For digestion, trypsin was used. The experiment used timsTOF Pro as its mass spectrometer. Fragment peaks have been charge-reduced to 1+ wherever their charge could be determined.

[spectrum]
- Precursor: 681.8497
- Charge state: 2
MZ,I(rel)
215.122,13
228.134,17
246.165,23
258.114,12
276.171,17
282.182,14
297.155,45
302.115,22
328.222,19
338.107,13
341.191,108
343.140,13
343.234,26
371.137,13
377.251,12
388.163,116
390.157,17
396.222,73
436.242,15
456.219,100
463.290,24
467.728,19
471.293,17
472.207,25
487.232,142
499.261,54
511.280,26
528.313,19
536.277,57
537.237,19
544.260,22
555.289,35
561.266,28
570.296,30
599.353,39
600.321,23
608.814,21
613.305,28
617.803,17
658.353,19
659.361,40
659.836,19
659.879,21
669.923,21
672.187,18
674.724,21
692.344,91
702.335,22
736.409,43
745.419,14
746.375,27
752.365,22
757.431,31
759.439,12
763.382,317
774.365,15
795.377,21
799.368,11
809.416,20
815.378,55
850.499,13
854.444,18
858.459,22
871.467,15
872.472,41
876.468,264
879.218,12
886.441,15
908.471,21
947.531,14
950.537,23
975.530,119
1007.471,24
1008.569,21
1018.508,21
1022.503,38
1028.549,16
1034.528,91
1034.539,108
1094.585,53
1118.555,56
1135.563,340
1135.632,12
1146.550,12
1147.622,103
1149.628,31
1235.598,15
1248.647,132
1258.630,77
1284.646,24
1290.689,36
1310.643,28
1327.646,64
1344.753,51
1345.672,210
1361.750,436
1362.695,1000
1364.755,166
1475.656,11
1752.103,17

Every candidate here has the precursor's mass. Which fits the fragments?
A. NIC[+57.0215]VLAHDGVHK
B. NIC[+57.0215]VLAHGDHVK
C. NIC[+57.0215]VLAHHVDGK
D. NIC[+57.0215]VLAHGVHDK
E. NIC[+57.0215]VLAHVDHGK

E, namely NIC[+57.0215]VLAHVDHGK. The b and y ion matches total 11 for A, 11 for B, 11 for C, 11 for D and 14 for E.

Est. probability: 99%
Explained peaks: {"b2": 228.134, "y3": 341.191, "b3-NH3": 371.137, "b3": 388.163, "y4": 456.219, "b4": 487.232, "y5": 555.289, "b5": 600.321, "y6": 692.344, "y7": 763.382, "y8-H2O": 858.459, "y8": 876.468, "y9": 975.530, "b9": 1022.503, "y10": 1135.563, "y11": 1248.647, "precursor": 1362.695}